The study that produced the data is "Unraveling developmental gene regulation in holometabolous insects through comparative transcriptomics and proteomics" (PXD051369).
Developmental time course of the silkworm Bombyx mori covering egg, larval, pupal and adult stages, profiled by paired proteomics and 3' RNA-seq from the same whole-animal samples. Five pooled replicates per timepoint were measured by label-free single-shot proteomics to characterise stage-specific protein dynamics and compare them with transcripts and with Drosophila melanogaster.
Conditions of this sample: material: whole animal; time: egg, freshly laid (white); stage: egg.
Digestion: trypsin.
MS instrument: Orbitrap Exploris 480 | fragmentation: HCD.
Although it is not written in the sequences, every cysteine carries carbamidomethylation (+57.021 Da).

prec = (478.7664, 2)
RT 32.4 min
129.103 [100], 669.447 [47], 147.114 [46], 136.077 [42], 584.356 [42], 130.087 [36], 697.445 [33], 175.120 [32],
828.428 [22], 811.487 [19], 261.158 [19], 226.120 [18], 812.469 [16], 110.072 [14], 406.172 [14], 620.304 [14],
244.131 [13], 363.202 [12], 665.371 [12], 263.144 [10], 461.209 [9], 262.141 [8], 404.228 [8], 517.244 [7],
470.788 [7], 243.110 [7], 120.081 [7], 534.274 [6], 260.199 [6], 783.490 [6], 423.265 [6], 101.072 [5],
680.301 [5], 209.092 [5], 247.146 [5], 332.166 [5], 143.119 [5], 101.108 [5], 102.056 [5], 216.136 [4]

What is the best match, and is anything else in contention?
KYNQYLK - high

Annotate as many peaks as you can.
101.072 imm. Q | 101.108 a1+ | 129.103 y1-H2O+ | 130.087 y1-NH3+ | 136.077 imm. Y | 147.114 y1+ | 260.199 y2+ | 423.265 y3+ | 517.244 b4-NH3+ | 534.274 b4+ | 665.371 y5+ | 680.301 b5-NH3+ | 828.428 y6+

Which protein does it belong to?
Low molecular mass lipoprotein PBMHPC-23 (P09338), residues 171 to 177; the same sequence is also encoded elsewhere (other genes: 8).

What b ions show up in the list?
b4.

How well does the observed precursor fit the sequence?
The theoretical m/z is 478.7636, which gives an error of +5.8 ppm.

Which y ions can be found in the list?
y1, y2, y3, y5 and y6.